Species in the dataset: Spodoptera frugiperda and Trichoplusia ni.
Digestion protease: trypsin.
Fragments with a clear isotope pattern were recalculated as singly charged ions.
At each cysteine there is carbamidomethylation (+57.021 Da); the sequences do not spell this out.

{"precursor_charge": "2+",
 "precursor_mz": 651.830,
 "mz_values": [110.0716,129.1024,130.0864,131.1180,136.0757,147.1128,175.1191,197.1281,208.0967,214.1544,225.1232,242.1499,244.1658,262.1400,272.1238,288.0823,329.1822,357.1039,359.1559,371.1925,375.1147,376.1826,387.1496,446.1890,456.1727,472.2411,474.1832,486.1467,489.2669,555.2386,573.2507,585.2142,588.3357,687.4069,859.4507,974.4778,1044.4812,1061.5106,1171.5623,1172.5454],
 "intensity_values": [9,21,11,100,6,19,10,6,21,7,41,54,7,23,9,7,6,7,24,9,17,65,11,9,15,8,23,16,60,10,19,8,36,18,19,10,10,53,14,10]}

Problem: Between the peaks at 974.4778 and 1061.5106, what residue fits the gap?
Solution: A gap of 87.0328 fits serine (S), residue mass 87.0320.

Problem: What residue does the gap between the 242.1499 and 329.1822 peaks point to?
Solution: The step is 87.0323; serine (S) has residue mass 87.0320 and matches it.

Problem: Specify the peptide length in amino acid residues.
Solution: Its length is 12 residues.

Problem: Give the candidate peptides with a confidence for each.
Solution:
* LQSDGDVVINDK (99%)

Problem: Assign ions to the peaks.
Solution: y1-H2O = 129.1024; y1-NH3 = 130.0864; y1 = 147.1128; a2 = 214.1544; b2-NH3 = 225.1232; b2 = 242.1499; y2 = 262.1400; int. GDV = 272.1238; int. DGD = 288.0823; b3 = 329.1822; y3-NH3 = 359.1559; int. GDVV = 371.1925; int. SDGD = 375.1147; y3 = 376.1826; int. DGDV = 387.1496; y4-NH3 = 472.2411; y4 = 489.2669; y5 = 588.3357; y6 = 687.4069; y8 = 859.4507; y9 = 974.4778; y10-NH3 = 1044.4812; y10 = 1061.5106; y11-H2O = 1171.5623; y11-NH3 = 1172.5454

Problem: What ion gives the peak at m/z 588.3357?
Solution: Assignment for m/z 588.3357: y5, i.e. the last 5 residues (VINDK), charge 1+.

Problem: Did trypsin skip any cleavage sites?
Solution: No missed sites.

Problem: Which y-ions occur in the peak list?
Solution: y1, y2, y3, y4, y5, y6, y8, y9 and y10.